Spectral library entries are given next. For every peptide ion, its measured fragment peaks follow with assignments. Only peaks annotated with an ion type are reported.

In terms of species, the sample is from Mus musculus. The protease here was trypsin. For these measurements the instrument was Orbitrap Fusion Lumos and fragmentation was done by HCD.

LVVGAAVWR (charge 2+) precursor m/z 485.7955
129.102;0.030 "int VG-CO"
157.097;0.031 "int VG"
171.149;0.028 "int VV-CO"
175.118;0.053 "y1"
185.164;0.667 "a2"
199.143;0.014 "int VV"
213.159;0.366 "b2"
228.135;0.025 "int VGA"
299.172;0.035 "int VGAA"
312.228;0.012 "b3"
344.171;0.050 "y2-NH3"
361.199;0.039 "y2"
379.718;0.013 "y7^2+"
443.242;0.010 "y3-NH3"
460.269;0.051 "y3"
531.302;0.100 "y4"
602.342;0.109 "y5"
659.362;0.635 "y6"
741.407;0.017 "y7-NH3"
758.430;1.000 "y7"
857.502;0.054 "y8"
Match confidence: secure

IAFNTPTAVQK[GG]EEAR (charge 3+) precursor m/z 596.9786
157.133;0.324 "a2"
171.113;0.052 "int AV"
175.118;0.082 "y1"
185.128;0.302 "b2"
188.103;0.060 "y3^2+"
191.118;0.084 "int AF-CO"
199.107;0.064 "int TP"
216.098;0.094 "int NT"
219.113;0.060 "int AF"
246.156;0.172 "y2"
252.134;0.062 "int PTA-H2O"
262.118;0.268 "int FN"
270.144;0.062 "int PTA"
333.155;0.050 "int AFN"
363.166;0.123 "int FNT"
369.214;0.060 "int PTAV"
375.199;0.105 "y3"
429.209;0.085 "b4-NH3"
434.204;0.072 "int AFNT"
437.725;0.045 "y6^2+"
487.255;0.059 "y7^2+"
504.241;0.269 "y4"
573.300;0.071 "y9^2+"
612.821;0.070 "y10-H2O^2+"
621.824;1.000 "y10^2+"
663.343;0.205 "y11-H2O^2+"
672.349;0.340 "y11^2+"
720.367;0.137 "y12-H2O^2+"
729.368;0.071 "y12^2+"
746.379;0.396 "y5"
793.898;0.069 "y13-H2O^2+"
794.396;0.103 "y13-NH3^2+"
799.398;0.081 "b8-NH3"
802.904;0.096 "y13^2+"
829.420;0.044 "y14-H2O^2+"
829.909;0.078 "y14-NH3^2+"
838.426;0.063 "y14^2+"
856.429;0.083 "y6-H2O"
857.414;0.122 "y6-NH3"
874.433;0.587 "y6"
973.504;0.392 "y7"
1044.541;0.321 "y8"
1145.580;0.208 "y9"
1225.623;0.040 "y10-NH3"
1242.642;0.858 "y10"
1343.691;0.083 "y11"
Match confidence: secure

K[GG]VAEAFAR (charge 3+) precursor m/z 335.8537
102.055;0.273 "immonium E"
112.087;0.064 "immonium R-NH3"
120.081;0.653 "immonium F"
158.093;0.197 "y1-NH3"
175.119;0.729 "y1"
229.130;0.257 "y2-NH3"
246.156;0.595 "y2"
272.125;0.067 "int AEA"
314.219;0.408 "a2"
342.214;0.143 "b2"
376.197;0.144 "y3-NH3"
393.224;0.661 "y3"
413.250;0.153 "b3"
464.262;1.000 "y4"
542.293;0.064 "b4"
575.293;0.261 "y5-H2O"
593.304;0.381 "y5"
664.339;0.231 "y6"
Match confidence: secure